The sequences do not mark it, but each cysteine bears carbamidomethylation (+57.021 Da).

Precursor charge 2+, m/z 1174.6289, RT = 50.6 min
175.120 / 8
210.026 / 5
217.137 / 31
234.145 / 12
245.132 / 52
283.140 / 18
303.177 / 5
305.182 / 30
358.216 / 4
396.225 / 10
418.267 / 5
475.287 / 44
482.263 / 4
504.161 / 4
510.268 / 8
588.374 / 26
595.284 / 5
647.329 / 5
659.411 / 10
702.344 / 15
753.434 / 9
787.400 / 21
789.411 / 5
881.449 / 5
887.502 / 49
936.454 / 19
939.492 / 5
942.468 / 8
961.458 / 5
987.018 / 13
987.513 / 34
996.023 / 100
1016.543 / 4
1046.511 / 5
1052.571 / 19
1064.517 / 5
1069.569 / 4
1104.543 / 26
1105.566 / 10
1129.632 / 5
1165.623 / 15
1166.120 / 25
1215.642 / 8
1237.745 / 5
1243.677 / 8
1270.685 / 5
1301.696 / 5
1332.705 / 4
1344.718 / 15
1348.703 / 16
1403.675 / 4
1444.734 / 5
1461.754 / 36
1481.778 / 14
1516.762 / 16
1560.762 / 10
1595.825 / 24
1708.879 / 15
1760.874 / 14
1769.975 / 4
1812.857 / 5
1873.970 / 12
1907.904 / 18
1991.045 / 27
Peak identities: 234.15 is y2 +SK | 305.18 is y3 +A | 418.27 is y4 +I | 475.29 is y5 +G | 588.37 is y6 +I | 659.41 is y7 +A | 887.50 is y9 +PM | 1016.54 is y10 +E | 1129.63 is y11 +L | 1243.68 is y12 +N | 1344.72 is y13 +T | 1481.78 is y14 +H | 1595.83 is y15 +N | 1991.05 is y19 | 996.02 is y19++ | 1052.57 is y20++ +I | 245.13 is b2 +MI | 358.22 is b3 +I | 753.43 is b7 | 1332.71 is b12 | 1461.75 is b13 +E | 1760.87 is b16 +PMA | 1873.97 is b17 +I | 789.41 is y15-H2O++ | 987.02 is y19-H2O++ | 987.51 is b9-NH3 | 1444.73 is b13-NH3 | 217.14 is a2 | 1165.62 is precursor-H2O++ | 1166.12 is precursor-NH3++ | 283.14 is int. PAN | 396.23 is int. IPAN | 510.27 is int. PANIN | 647.33 is int. PANINH
Peptide call: MIIPANINHTNLEPMAIGIASK
ID confidence: confident, 99%
Modified residues: none | Precursor error: +1.7 ppm | Share of listed intensity explained: 72% | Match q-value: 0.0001 | Protein match: Phosphomethylpyrimidine synthase (thiC, Q55894) | Measured neutral mass: 2347.243 Da

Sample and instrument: This sample is of Synechocystis sp. PCC 6803 substr. GT-I origin. Recorded for this sample: strain: PCC 6803 substrain GT-I; material: cells; medium: BG-11; setting: turbidostat photobioreactor, artificial day-night light regime, 7% CO2. Digested with trypsin. Instrument and fragmentation method: Q Exactive HF, HCD.